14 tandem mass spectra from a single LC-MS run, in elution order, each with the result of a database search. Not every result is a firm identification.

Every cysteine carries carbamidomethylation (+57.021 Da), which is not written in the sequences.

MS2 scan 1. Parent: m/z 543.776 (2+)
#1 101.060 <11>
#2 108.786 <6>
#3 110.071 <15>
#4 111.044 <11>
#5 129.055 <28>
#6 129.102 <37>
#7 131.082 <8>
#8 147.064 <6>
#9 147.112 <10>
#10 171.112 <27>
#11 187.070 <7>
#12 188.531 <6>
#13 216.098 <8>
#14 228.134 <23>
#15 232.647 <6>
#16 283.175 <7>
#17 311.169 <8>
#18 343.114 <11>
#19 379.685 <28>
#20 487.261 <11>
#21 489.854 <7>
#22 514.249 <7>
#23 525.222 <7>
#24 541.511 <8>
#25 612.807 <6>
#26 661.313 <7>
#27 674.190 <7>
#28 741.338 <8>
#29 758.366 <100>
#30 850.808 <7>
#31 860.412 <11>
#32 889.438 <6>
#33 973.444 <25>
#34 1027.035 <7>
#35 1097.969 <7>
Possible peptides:
- LGGTPEEQQK (probable, 95%)
Chemical formula: C45H75N13O18
Ion assignments:
#1 101.060 <11> "?"
#2 108.786 <6> "?"
#3 110.071 <15> "?"
#4 111.044 <11> "?"
#5 129.055 <28> "?"
#6 129.102 <37> "y1-H2O"
#7 131.082 <8> "?"
#8 147.064 <6> "?"
#9 147.112 <10> "y1"
#10 171.112 <27> "b2"
#11 187.070 <7> "?"
#12 188.531 <6> "?"
#13 216.098 <8> "internal GGT"
#14 228.134 <23> "b3"
#15 232.647 <6> "?"
#16 283.175 <7> "?"
#17 311.169 <8> "b4-H2O"
#18 343.114 <11> "?"
#19 379.685 <28> "y6++"
#20 487.261 <11> "?"
#21 489.854 <7> "?"
#22 514.249 <7> "?"
#23 525.222 <7> "?"
#24 541.511 <8> "?"
#25 612.807 <6> "?"
#26 661.313 <7> "y5"
#27 674.190 <7> "?"
#28 741.338 <8> "y6-NH3"
#29 758.366 <100> "y6"
#30 850.808 <7> "?"
#31 860.412 <11> "?"
#32 889.438 <6> "?"
#33 973.444 <25> "?"
#34 1027.035 <7> "?"
#35 1097.969 <7> "?"

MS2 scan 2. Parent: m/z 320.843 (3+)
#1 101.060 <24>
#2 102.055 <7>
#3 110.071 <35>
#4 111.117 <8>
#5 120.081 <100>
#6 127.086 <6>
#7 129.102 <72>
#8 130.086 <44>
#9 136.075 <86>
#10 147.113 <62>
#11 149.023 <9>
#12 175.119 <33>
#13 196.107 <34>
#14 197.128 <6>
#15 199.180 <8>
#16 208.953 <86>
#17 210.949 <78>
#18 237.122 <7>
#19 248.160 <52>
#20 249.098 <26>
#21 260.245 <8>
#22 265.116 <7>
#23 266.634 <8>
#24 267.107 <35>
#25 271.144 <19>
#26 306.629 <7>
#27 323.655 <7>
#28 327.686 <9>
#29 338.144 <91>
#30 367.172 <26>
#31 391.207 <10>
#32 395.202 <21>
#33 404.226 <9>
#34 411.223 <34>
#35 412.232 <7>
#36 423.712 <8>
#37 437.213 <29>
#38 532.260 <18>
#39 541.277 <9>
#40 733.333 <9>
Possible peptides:
- EHAVLYTK (probable, 95%)
Chemical formula: C44H69N11O13
Ion assignments:
#1 101.060 <24> "?"
#2 102.055 <7> "a1"
#3 110.071 <35> "H immonium"
#4 111.117 <8> "?"
#5 120.081 <100> "?"
#6 127.086 <6> "?"
#7 129.102 <72> "y1-H2O"
#8 130.086 <44> "y1-NH3"
#9 136.075 <86> "Y immonium"
#10 147.113 <62> "y1"
#11 149.023 <9> "?"
#12 175.119 <33> "?"
#13 196.107 <34> "?"
#14 197.128 <6> "?"
#15 199.180 <8> "?"
#16 208.953 <86> "?"
#17 210.949 <78> "?"
#18 237.122 <7> "internal YT-CO"
#19 248.160 <52> "y2"
#20 249.098 <26> "b2-H2O"
#21 260.245 <8> "?"
#22 265.116 <7> "internal YT"
#23 266.634 <8> "?"
#24 267.107 <35> "b2"
#25 271.144 <19> "?"
#26 306.629 <7> "?"
#27 323.655 <7> "?"
#28 327.686 <9> "?"
#29 338.144 <91> "b3"
#30 367.172 <26> "?"
#31 391.207 <10> "?"
#32 395.202 <21> "?"
#33 404.226 <9> "?"
#34 411.223 <34> "y3"
#35 412.232 <7> "?"
#36 423.712 <8> "?"
#37 437.213 <29> "b4"
#38 532.260 <18> "?"
#39 541.277 <9> "?"
#40 733.333 <9> "?"

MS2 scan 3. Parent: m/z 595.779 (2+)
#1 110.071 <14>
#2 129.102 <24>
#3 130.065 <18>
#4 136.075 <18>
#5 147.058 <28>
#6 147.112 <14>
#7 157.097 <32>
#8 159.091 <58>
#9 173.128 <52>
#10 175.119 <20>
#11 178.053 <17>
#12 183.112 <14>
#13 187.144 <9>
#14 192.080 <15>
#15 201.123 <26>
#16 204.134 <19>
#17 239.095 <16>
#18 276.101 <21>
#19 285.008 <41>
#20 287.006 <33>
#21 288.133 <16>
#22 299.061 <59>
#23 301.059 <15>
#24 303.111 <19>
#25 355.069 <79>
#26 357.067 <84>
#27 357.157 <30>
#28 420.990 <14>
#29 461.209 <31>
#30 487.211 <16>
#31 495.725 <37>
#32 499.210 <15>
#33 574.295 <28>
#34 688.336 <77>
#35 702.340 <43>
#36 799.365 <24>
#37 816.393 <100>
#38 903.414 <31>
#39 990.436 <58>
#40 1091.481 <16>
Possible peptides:
- WTSNPQSADGK (favoured, 75%)
Ion assignments:
#1 110.071 <14> "?"
#2 129.102 <24> "y1-H2O"
#3 130.065 <18> "?"
#4 136.075 <18> "?"
#5 147.058 <28> "?"
#6 147.112 <14> "y1"
#7 157.097 <32> "?"
#8 159.091 <58> "W immonium"
#9 173.128 <52> "?"
#10 175.119 <20> "?"
#11 178.053 <17> "?"
#12 183.112 <14> "?"
#13 187.144 <9> "?"
#14 192.080 <15> "?"
#15 201.123 <26> "?"
#16 204.134 <19> "y2"
#17 239.095 <16> "?"
#18 276.101 <21> "?"
#19 285.008 <41> "?"
#20 287.006 <33> "?"
#21 288.133 <16> "b2"
#22 299.061 <59> "?"
#23 301.059 <15> "?"
#24 303.111 <19> "?"
#25 355.069 <79> "?"
#26 357.067 <84> "?"
#27 357.157 <30> "b3-H2O"
#28 420.990 <14> "?"
#29 461.209 <31> "?"
#30 487.211 <16> "?"
#31 495.725 <37> "?"
#32 499.210 <15> "internal PQSAD"
#33 574.295 <28> "?"
#34 688.336 <77> "?"
#35 702.340 <43> "y7"
#36 799.365 <24> "?"
#37 816.393 <100> "?"
#38 903.414 <31> "y9"
#39 990.436 <58> "?"
#40 1091.481 <16> "?"

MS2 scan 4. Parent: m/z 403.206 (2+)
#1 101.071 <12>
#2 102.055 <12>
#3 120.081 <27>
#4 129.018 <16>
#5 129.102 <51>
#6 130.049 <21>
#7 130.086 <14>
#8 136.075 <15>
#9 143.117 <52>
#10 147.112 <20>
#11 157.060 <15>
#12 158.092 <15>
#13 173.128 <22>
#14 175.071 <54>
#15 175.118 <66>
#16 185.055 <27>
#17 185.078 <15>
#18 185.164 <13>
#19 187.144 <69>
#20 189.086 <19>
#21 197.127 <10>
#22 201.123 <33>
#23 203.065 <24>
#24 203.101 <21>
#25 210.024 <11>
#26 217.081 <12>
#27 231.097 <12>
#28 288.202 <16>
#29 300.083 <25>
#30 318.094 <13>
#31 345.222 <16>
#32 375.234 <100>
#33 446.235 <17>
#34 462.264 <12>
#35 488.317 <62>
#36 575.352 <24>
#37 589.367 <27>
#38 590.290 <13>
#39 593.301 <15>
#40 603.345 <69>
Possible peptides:
- DSDISIR (probable, 85%)
Chemical formula: C32H56N10O14
Ion assignments:
#1 101.071 <12> "?"
#2 102.055 <12> "?"
#3 120.081 <27> "?"
#4 129.018 <16> "?"
#5 129.102 <51> "?"
#6 130.049 <21> "?"
#7 130.086 <14> "?"
#8 136.075 <15> "?"
#9 143.117 <52> "?"
#10 147.112 <20> "?"
#11 157.060 <15> "?"
#12 158.092 <15> "y1-NH3"
#13 173.128 <22> "internal IS-CO"
#14 175.071 <54> "a2"
#15 175.118 <66> "y1"
#16 185.055 <27> "b2-H2O"
#17 185.078 <15> "?"
#18 185.164 <13> "?"
#19 187.144 <69> "?"
#20 189.086 <19> "?"
#21 197.127 <10> "?"
#22 201.123 <33> "internal IS"
#23 203.065 <24> "b2"
#24 203.101 <21> "?"
#25 210.024 <11> "?"
#26 217.081 <12> "?"
#27 231.097 <12> "?"
#28 288.202 <16> "y2"
#29 300.083 <25> "b3-H2O"
#30 318.094 <13> "b3"
#31 345.222 <16> "?"
#32 375.234 <100> "y3"
#33 446.235 <17> "?"
#34 462.264 <12> "?"
#35 488.317 <62> "y4"
#36 575.352 <24> "?"
#37 589.367 <27> "?"
#38 590.290 <13> "?"
#39 593.301 <15> "?"
#40 603.345 <69> "y5"

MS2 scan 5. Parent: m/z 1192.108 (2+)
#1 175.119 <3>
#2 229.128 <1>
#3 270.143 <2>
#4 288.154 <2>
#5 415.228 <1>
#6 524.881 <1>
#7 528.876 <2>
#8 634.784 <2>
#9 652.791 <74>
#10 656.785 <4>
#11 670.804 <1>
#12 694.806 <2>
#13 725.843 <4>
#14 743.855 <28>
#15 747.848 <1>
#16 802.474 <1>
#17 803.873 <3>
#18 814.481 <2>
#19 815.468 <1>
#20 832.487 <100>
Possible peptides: not identified

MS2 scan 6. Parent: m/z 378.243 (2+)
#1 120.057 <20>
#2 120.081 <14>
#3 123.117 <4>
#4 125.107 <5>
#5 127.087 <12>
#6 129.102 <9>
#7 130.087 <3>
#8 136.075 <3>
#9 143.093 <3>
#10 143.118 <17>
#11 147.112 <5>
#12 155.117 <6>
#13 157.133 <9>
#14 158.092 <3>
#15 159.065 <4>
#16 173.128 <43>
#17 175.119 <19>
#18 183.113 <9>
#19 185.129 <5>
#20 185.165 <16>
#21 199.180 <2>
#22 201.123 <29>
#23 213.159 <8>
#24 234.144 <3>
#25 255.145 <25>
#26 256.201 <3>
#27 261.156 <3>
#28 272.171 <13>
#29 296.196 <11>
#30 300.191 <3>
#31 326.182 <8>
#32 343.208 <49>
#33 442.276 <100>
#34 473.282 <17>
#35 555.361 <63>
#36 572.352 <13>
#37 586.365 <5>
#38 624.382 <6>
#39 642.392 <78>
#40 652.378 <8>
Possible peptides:
- LSIVAPR (secure, 99%)
Chemical formula: C34H62N10O9
Ion assignments:
#1 120.057 <20> "?"
#2 120.081 <14> "?"
#3 123.117 <4> "?"
#4 125.107 <5> "?"
#5 127.087 <12> "?"
#6 129.102 <9> "?"
#7 130.087 <3> "?"
#8 136.075 <3> "?"
#9 143.093 <3> "?"
#10 143.118 <17> "?"
#11 147.112 <5> "?"
#12 155.117 <6> "?"
#13 157.133 <9> "?"
#14 158.092 <3> "y1-NH3"
#15 159.065 <4> "?"
#16 173.128 <43> "a2"
#17 175.119 <19> "y1"
#18 183.113 <9> "b2-H2O"
#19 185.129 <5> "?"
#20 185.165 <16> "internal IV-CO"
#21 199.180 <2> "?"
#22 201.123 <29> "b2"
#23 213.159 <8> "internal IV"
#24 234.144 <3> "?"
#25 255.145 <25> "y2-NH3"
#26 256.201 <3> "?"
#27 261.156 <3> "?"
#28 272.171 <13> "y2"
#29 296.196 <11> "b3-H2O"
#30 300.191 <3> "internal SIV"
#31 326.182 <8> "y3-NH3"
#32 343.208 <49> "y3"
#33 442.276 <100> "y4"
#34 473.282 <17> "?"
#35 555.361 <63> "y5"
#36 572.352 <13> "?"
#37 586.365 <5> "?"
#38 624.382 <6> "y6-H2O"
#39 642.392 <78> "y6"
#40 652.378 <8> "?"

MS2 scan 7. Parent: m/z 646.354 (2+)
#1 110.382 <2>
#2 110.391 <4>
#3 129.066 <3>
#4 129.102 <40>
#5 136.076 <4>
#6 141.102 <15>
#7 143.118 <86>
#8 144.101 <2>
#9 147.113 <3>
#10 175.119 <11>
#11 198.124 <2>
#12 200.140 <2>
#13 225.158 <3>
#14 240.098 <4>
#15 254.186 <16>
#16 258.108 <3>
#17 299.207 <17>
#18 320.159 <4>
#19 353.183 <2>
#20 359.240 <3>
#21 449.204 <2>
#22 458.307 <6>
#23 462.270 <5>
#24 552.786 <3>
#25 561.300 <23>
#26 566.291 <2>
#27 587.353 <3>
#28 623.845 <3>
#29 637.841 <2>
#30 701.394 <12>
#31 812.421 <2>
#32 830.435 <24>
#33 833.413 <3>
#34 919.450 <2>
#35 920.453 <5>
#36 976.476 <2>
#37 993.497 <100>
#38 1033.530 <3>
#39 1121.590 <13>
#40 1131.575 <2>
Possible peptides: unidentified

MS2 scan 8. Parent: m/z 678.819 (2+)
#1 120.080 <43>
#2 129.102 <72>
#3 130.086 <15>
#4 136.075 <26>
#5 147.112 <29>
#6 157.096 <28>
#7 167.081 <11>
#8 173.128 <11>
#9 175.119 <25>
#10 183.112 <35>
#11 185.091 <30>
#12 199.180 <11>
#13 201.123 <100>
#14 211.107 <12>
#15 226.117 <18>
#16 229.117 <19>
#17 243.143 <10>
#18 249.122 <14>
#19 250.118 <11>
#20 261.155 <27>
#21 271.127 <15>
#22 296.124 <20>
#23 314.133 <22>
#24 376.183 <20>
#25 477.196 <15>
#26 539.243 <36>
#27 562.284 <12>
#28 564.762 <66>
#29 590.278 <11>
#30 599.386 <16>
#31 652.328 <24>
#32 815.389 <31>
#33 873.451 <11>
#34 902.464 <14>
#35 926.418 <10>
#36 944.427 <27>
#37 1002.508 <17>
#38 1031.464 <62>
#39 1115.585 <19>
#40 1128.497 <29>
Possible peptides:
- EVPSEYLYNDK (secure, 98%)
Chemical formula: C61H89N13O22
Ion assignments:
#1 120.080 <43> "?"
#2 129.102 <72> "y1-H2O"
#3 130.086 <15> "y1-NH3"
#4 136.075 <26> "Y immonium"
#5 147.112 <29> "y1"
#6 157.096 <28> "internal PS-CO"
#7 167.081 <11> "internal PS-H2O"
#8 173.128 <11> "?"
#9 175.119 <25> "?"
#10 183.112 <35> "?"
#11 185.091 <30> "internal PS"
#12 199.180 <11> "?"
#13 201.123 <100> "a2"
#14 211.107 <12> "b2-H2O"
#15 226.117 <18> "?"
#16 229.117 <19> "b2"
#17 243.143 <10> "?"
#18 249.122 <14> "?"
#19 250.118 <11> "?"
#20 261.155 <27> "?"
#21 271.127 <15> "?"
#22 296.124 <20> "internal PSE-H2O"
#23 314.133 <22> "internal PSE"
#24 376.183 <20> "y3"
#25 477.196 <15> "internal PSEY"
#26 539.243 <36> "y4"
#27 562.284 <12> "?"
#28 564.762 <66> "y9++"
#29 590.278 <11> "internal PSEYL"
#30 599.386 <16> "?"
#31 652.328 <24> "y5"
#32 815.389 <31> "y6"
#33 873.451 <11> "?"
#34 902.464 <14> "?"
#35 926.418 <10> "y7-H2O"
#36 944.427 <27> "y7"
#37 1002.508 <17> "?"
#38 1031.464 <62> "y8"
#39 1115.585 <19> "?"
#40 1128.497 <29> "?"

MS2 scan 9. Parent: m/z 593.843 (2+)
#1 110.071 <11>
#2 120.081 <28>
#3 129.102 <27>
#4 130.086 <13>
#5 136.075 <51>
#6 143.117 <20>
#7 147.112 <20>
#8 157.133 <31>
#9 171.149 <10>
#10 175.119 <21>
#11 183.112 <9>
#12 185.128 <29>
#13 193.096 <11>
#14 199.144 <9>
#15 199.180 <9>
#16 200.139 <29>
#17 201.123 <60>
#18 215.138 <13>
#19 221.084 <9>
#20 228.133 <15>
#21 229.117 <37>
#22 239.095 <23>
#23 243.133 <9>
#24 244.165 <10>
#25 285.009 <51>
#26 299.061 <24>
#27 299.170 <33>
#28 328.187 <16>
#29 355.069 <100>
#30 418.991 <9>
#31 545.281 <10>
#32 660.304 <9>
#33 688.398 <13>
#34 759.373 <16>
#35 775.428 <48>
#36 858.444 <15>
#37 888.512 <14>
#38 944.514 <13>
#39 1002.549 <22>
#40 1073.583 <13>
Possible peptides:
- LANLSNSNLLK (secure, 98%)
Chemical formula: C51H91N15O17
Ion assignments:
#1 110.071 <11> "?"
#2 120.081 <28> "?"
#3 129.102 <27> "y1-H2O"
#4 130.086 <13> "y1-NH3"
#5 136.075 <51> "?"
#6 143.117 <20> "?"
#7 147.112 <20> "y1"
#8 157.133 <31> "a2"
#9 171.149 <10> "?"
#10 175.119 <21> "?"
#11 183.112 <9> "?"
#12 185.128 <29> "b2"
#13 193.096 <11> "?"
#14 199.144 <9> "?"
#15 199.180 <9> "?"
#16 200.139 <29> "?"
#17 201.123 <60> "?"
#18 215.138 <13> "?"
#19 221.084 <9> "?"
#20 228.133 <15> "?"
#21 229.117 <37> "?"
#22 239.095 <23> "?"
#23 243.133 <9> "?"
#24 244.165 <10> "?"
#25 285.009 <51> "?"
#26 299.061 <24> "?"
#27 299.170 <33> "b3"
#28 328.187 <16> "?"
#29 355.069 <100> "?"
#30 418.991 <9> "?"
#31 545.281 <10> "?"
#32 660.304 <9> "?"
#33 688.398 <13> "y6"
#34 759.373 <16> "?"
#35 775.428 <48> "y7"
#36 858.444 <15> "?"
#37 888.512 <14> "y8"
#38 944.514 <13> "?"
#39 1002.549 <22> "y9"
#40 1073.583 <13> "y10"

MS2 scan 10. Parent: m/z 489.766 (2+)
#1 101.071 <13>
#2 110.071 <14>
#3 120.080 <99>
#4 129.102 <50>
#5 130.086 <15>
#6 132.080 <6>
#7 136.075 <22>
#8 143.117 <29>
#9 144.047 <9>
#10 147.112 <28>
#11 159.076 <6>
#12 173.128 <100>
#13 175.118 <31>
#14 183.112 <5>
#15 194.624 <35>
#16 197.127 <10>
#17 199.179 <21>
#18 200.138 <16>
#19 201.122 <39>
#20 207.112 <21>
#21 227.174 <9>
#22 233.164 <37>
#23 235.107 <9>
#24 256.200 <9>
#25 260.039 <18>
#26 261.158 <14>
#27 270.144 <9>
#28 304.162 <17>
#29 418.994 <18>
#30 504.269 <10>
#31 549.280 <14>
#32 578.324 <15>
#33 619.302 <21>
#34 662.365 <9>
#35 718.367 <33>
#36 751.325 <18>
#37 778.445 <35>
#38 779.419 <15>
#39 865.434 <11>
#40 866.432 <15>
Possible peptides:
- IFVSIDER (probable, 85%)
Chemical formula: C44H71N11O14
Ion assignments:
#1 101.071 <13> "?"
#2 110.071 <14> "?"
#3 120.080 <99> "F immonium"
#4 129.102 <50> "?"
#5 130.086 <15> "?"
#6 132.080 <6> "?"
#7 136.075 <22> "?"
#8 143.117 <29> "?"
#9 144.047 <9> "?"
#10 147.112 <28> "?"
#11 159.076 <6> "?"
#12 173.128 <100> "?"
#13 175.118 <31> "y1"
#14 183.112 <5> "?"
#15 194.624 <35> "?"
#16 197.127 <10> "?"
#17 199.179 <21> "?"
#18 200.138 <16> "?"
#19 201.122 <39> "?"
#20 207.112 <21> "?"
#21 227.174 <9> "?"
#22 233.164 <37> "a2"
#23 235.107 <9> "?"
#24 256.200 <9> "?"
#25 260.039 <18> "?"
#26 261.158 <14> "b2"
#27 270.144 <9> "?"
#28 304.162 <17> "y2"
#29 418.994 <18> "?"
#30 504.269 <10> "?"
#31 549.280 <14> "?"
#32 578.324 <15> "?"
#33 619.302 <21> "y5"
#34 662.365 <9> "?"
#35 718.367 <33> "y6"
#36 751.325 <18> "?"
#37 778.445 <35> "?"
#38 779.419 <15> "?"
#39 865.434 <11> "y7"
#40 866.432 <15> "?"

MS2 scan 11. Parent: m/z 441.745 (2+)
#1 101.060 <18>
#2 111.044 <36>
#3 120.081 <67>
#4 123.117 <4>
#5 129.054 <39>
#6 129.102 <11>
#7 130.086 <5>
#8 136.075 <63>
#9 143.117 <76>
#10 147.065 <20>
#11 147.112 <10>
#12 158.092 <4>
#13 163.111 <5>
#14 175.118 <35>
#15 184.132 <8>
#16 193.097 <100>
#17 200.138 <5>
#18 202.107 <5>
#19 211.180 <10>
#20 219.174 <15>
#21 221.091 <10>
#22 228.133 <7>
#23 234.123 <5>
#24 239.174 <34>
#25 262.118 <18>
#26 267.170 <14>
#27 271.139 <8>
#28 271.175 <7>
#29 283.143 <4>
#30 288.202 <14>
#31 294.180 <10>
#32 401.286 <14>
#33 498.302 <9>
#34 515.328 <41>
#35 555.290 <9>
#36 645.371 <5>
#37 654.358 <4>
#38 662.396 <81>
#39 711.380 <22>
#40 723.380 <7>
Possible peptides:
- GYFNILR (probable, 95%)
Chemical formula: C42H63N11O10
Ion assignments:
#1 101.060 <18> "?"
#2 111.044 <36> "?"
#3 120.081 <67> "F immonium"
#4 123.117 <4> "?"
#5 129.054 <39> "?"
#6 129.102 <11> "?"
#7 130.086 <5> "?"
#8 136.075 <63> "Y immonium"
#9 143.117 <76> "?"
#10 147.065 <20> "?"
#11 147.112 <10> "?"
#12 158.092 <4> "y1-NH3"
#13 163.111 <5> "?"
#14 175.118 <35> "y1"
#15 184.132 <8> "?"
#16 193.097 <100> "a2"
#17 200.138 <5> "internal NI-CO"
#18 202.107 <5> "?"
#19 211.180 <10> "?"
#20 219.174 <15> "?"
#21 221.091 <10> "b2"
#22 228.133 <7> "internal NI"
#23 234.123 <5> "internal FN-CO"
#24 239.174 <34> "?"
#25 262.118 <18> "internal FN"
#26 267.170 <14> "?"
#27 271.139 <8> "?"
#28 271.175 <7> "y2-NH3"
#29 283.143 <4> "?"
#30 288.202 <14> "y2"
#31 294.180 <10> "?"
#32 401.286 <14> "y3"
#33 498.302 <9> "y4-NH3"
#34 515.328 <41> "y4"
#35 555.290 <9> "?"
#36 645.371 <5> "y5-NH3"
#37 654.358 <4> "?"
#38 662.396 <81> "y5"
#39 711.380 <22> "?"
#40 723.380 <7> "?"

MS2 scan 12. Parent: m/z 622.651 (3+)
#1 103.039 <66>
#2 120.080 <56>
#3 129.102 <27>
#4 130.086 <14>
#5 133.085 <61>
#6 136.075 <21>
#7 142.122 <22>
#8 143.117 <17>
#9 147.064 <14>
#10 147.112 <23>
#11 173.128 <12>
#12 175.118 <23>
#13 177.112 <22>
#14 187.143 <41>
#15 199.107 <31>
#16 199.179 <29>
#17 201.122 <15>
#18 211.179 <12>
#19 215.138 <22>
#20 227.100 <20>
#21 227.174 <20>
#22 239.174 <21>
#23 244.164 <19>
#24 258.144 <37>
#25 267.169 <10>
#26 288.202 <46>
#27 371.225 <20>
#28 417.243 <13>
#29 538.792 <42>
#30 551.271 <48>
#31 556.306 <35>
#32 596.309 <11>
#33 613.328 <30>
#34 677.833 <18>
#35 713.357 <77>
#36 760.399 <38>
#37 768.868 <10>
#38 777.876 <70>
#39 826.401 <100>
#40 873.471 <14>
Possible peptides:
- ITPEAYDQFIRDEIR (secure, 99%)
Chemical formula: C83H128N22O27
Ion assignments:
#1 103.039 <66> "?"
#2 120.080 <56> "F immonium"
#3 129.102 <27> "?"
#4 130.086 <14> "?"
#5 133.085 <61> "?"
#6 136.075 <21> "Y immonium"
#7 142.122 <22> "?"
#8 143.117 <17> "?"
#9 147.064 <14> "?"
#10 147.112 <23> "?"
#11 173.128 <12> "?"
#12 175.118 <23> "y1"
#13 177.112 <22> "?"
#14 187.143 <41> "a2"
#15 199.107 <31> "internal TP"
#16 199.179 <29> "?"
#17 201.122 <15> "?"
#18 211.179 <12> "?"
#19 215.138 <22> "b2"
#20 227.100 <20> "internal PE"
#21 227.174 <20> "?"
#22 239.174 <21> "?"
#23 244.164 <19> "?"
#24 258.144 <37> "?"
#25 267.169 <10> "?"
#26 288.202 <46> "y2"
#27 371.225 <20> "?"
#28 417.243 <13> "y3"
#29 538.792 <42> "y8++"
#30 551.271 <48> "y13+++"
#31 556.306 <35> "?"
#32 596.309 <11> "y9++"
#33 613.328 <30> "?"
#34 677.833 <18> "y10++"
#35 713.357 <77> "y11++"
#36 760.399 <38> "?"
#37 768.868 <10> "y12-H2O++"
#38 777.876 <70> "y12++"
#39 826.401 <100> "y13++"
#40 873.471 <14> "?"

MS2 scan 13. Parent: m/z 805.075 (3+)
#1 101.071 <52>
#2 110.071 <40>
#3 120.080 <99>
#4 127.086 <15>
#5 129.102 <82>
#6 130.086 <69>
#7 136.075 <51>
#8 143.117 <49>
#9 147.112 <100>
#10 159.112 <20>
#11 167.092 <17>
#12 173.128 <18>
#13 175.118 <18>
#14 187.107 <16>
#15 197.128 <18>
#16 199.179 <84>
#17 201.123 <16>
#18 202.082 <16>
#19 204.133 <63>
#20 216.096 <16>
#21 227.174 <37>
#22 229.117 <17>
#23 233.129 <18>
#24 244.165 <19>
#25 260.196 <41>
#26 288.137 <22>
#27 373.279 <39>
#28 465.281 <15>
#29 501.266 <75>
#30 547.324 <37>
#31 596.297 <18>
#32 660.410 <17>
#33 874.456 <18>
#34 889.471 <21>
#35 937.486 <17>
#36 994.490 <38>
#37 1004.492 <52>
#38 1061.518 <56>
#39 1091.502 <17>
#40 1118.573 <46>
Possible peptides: no peptide assigned

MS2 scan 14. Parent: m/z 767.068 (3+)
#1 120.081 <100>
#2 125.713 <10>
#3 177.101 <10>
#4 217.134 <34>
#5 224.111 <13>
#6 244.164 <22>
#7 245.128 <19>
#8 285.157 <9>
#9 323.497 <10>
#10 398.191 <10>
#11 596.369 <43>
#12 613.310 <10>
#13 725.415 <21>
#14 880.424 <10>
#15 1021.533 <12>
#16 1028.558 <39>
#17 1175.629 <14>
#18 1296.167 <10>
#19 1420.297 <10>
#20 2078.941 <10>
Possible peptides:
- STFM[Oxidation]NLGIPFFGFVEPIAAPK (probable, 90%)
Chemical formula: C111H163N23O28S
Ion assignments:
#1 120.081 <100> "F immonium"
#2 125.713 <10> "?"
#3 177.101 <10> "?"
#4 217.134 <34> "?"
#5 224.111 <13> "?"
#6 244.164 <22> "y2"
#7 245.128 <19> "internal PF"
#8 285.157 <9> "?"
#9 323.497 <10> "?"
#10 398.191 <10> "?"
#11 596.369 <43> "y6"
#12 613.310 <10> "?"
#13 725.415 <21> "y7"
#14 880.424 <10> "b8"
#15 1021.533 <12> "?"
#16 1028.558 <39> "y10"
#17 1175.629 <14> "y11"
#18 1296.167 <10> "?"
#19 1420.297 <10> "?"
#20 2078.941 <10> "?"

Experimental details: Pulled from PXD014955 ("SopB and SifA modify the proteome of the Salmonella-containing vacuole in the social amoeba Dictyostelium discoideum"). Species listed for the study: Dictyostelium discoideum and Salmonella enterica subsp. enterica serovar Typhimurium str. 14028S. Conditions of this sample: fraction: gel slice 3. Peptides were produced with trypsin as the protease. Instrument: Q Exactive (fragmentation by HCD).